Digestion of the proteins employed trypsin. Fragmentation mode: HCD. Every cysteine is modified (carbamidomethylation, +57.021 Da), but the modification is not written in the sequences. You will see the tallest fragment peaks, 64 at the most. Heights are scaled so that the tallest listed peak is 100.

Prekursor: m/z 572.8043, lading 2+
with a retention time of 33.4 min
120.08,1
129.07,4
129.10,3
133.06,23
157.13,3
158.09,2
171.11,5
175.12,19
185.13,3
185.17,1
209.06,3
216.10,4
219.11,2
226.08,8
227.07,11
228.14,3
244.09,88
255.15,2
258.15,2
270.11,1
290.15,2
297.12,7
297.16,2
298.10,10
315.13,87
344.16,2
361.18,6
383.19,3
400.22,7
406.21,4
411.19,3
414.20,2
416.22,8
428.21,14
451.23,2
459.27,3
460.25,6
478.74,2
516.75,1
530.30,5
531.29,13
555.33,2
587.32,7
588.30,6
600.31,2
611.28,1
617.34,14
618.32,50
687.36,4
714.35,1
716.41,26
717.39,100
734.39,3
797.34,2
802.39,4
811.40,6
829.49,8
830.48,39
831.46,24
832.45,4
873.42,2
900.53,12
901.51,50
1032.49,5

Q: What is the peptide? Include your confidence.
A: DQAIVSAVAN[Deamidated]R
Match confidence: firm

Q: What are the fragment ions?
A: y7 717.39; b2 244.09; b3 315.13; y6 618.32; y9 901.51; y8 830.48; y1 175.12; b4 428.21; y5 531.29; b2-NH3 227.07; b3-NH3 298.10; b2-H2O 226.08; a4 400.22; b3-H2O 297.12; y3 361.18; y4 460.25; internal AV 171.11; a2 216.10; internal AI 185.13; b4-NH3 411.19; internal AI-CO 157.13; y2 290.15; y1-NH3 158.09; y6-H2O 600.31; y3-NH3 344.16; internal VSA 258.15

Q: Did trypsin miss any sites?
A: There are none.